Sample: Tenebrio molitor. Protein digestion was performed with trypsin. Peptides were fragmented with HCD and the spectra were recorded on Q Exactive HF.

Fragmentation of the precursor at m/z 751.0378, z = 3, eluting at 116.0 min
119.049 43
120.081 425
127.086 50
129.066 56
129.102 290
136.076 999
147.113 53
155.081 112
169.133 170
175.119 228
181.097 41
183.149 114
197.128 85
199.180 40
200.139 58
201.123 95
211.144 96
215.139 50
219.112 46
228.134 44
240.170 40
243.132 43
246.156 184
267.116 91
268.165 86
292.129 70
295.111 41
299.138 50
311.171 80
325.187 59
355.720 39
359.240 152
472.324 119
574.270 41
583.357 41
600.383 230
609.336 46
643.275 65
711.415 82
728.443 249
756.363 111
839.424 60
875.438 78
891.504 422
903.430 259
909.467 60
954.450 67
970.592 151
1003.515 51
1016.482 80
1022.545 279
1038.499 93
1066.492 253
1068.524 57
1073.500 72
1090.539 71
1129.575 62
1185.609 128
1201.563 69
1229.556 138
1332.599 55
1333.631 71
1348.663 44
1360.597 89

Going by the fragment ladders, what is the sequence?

The precursor, m/z 751.0378 with charge state 3+, has neutral mass 2250.092 Da.

y-ion ladder, read starting at the C-terminus, from H2O plus a proton (19.018):
y1 175.119: +156.101 = R
y2 246.156: +71.037 = A
y3 359.240: +113.084 = L/I
y4 472.324: +113.084 = L/I
y5 600.383: +128.059 = Q
y6 728.443: +128.060 = Q
y7 891.504: +163.061 = Y
y8 1022.545: +131.041 = M
y9 1185.609: +163.064 = Y
y10 1348.663: +163.054 = Y
Spacing between the final y ion and MH+: 902.44 = a gap of unknown composition

Start at 1.007 (a proton) and follow the b series from the N-terminus:
b ion 643.275: +642.268 = a gap of unknown composition
b ion 756.363: +113.088 = L/I
b ion 903.430: +147.067 = F
b ion 1066.492: +163.062 = Y
b ion 1229.556: +163.064 = Y
b ion 1360.597: +131.041 = M

Combined: <gap 642.268>LFYYMYQQLLAR. These steps give only the mass of each gap. L = Leu or Ile.

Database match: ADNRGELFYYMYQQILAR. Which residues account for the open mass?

The gap of 642.268 is ADNRGE, calculated 642.272.
Total: 2250.089 Da calculated, 2250.092 Da from the precursor.

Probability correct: 99%
Ions assigned: y1 175.119 | y2 246.156 | y3 359.240 | y4 472.324 | y5 600.383 | y6 728.443 | y7 891.504 | y8 1022.545 | y9 1185.609 | y10 1348.663 | y17++ 1090.539 | b6 643.275 | b7 756.363 | b8 903.430 | b9 1066.492 | b10 1229.556 | b11 1360.597 | y5-NH3 583.357 | y6-NH3 711.415 | a8 875.438 | a9 1038.499 | a10 1201.563 | a11 1332.599 | internal-EL-CO 215.139 | internal-EL 243.132 | internal-YM-CO 267.116 | internal-YQ 292.129 | internal-YM 295.111 | imm(F) 120.081 | imm(Y) 136.076